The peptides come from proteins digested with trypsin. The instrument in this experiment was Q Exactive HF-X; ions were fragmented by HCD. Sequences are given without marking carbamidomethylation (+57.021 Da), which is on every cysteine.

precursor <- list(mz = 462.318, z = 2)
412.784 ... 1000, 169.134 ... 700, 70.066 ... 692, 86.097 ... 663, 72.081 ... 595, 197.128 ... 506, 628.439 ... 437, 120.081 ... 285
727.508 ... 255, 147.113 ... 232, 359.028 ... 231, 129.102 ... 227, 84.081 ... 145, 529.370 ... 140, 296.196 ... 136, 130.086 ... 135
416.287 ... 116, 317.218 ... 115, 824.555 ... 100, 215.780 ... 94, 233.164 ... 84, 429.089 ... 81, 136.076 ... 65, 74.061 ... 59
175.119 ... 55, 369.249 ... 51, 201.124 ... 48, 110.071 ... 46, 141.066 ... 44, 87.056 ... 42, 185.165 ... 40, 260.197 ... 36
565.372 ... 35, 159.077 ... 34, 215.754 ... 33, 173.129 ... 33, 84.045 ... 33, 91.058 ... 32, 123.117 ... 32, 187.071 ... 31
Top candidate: VPVVLVGLK - 0.99
Mods: none
Chemical formula: C45H82N10O10
Bond coverage: 8 of 8
Residues whose order the peaks leave open: none
Explained peaks:
412.784 ... 1000 (y8 2+), 169.134 ... 700 (a2), 70.066 ... 692 (P immonium), 86.097 ... 663 (L/I immonium), 72.081 ... 595 (V immonium), 197.128 ... 506 (b2), 628.439 ... 437 (y6), 120.081 ... 285 (?)
727.508 ... 255 (y7), 147.113 ... 232 (y1), 359.028 ... 231 (?), 129.102 ... 227 (y1-H2O), 84.081 ... 145 (K-NH3 immonium), 529.370 ... 140 (y5), 296.196 ... 136 (b3), 130.086 ... 135 (y1-NH3)
416.287 ... 116 (y4), 317.218 ... 115 (y3), 824.555 ... 100 (y8), 215.780 ... 94 (?), 233.164 ... 84 (?), 429.089 ... 81 (?), 136.076 ... 65 (?), 74.061 ... 59 (?)
175.119 ... 55 (?), 369.249 ... 51 (VLVG internal), 201.124 ... 48 (?), 110.071 ... 46 (?), 141.066 ... 44 (?), 87.056 ... 42 (?), 185.165 ... 40 (?), 260.197 ... 36 (y2)
565.372 ... 35 (PVVLVG internal), 159.077 ... 34 (?), 215.754 ... 33 (?), 173.129 ... 33 (?), 84.045 ... 33 (?), 91.058 ... 32 (?), 123.117 ... 32 (?), 187.071 ... 31 (?)